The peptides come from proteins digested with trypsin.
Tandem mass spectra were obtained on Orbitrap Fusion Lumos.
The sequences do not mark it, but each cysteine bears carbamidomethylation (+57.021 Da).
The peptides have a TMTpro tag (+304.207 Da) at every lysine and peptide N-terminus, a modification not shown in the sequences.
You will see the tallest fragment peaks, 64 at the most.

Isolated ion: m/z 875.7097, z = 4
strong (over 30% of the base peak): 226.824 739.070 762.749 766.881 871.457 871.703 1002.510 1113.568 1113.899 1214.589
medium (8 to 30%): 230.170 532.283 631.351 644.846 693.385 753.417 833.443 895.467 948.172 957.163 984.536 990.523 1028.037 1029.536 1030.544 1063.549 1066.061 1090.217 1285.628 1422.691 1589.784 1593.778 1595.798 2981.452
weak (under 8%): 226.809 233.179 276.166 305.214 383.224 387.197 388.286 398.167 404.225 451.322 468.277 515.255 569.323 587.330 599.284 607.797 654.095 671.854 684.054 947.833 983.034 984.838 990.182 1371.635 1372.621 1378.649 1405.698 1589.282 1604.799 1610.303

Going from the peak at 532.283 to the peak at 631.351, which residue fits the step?
For a gap of 99.068, the match is valine (V), with residue mass 99.068.

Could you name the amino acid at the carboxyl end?
Arginine (R).

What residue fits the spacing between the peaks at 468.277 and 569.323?
The difference is 101.046, which corresponds to threonine (T), residue mass 101.048.

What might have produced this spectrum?
YTITFSRDEDKLHAPDNAWVQQTR (0.99)

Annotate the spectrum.
y2 276.166
whole tag 305.214
y3-NH3 387.197
APDN internal 398.167
y3 404.225
b1 468.277
y4-NH3 515.255
y4 532.283
b2 569.323
b7^2+ 587.330
y10-NH3^2+ 599.284
y10^2+ 607.797
y5 631.351
b8^2+ 644.846
b12^3+ 693.385
b13^3+ 739.070
b14^3+ 762.749
b10^2+ 766.881
b16^3+ 833.443
b17^3+ 871.457
b19^3+ 957.163
b11^2+ 983.034
y14^2+ 984.536
b20^3+ 990.182
b20^3+ isotope 990.523
y8 1002.510
y10 1214.589
y11 1285.628
y12 1422.691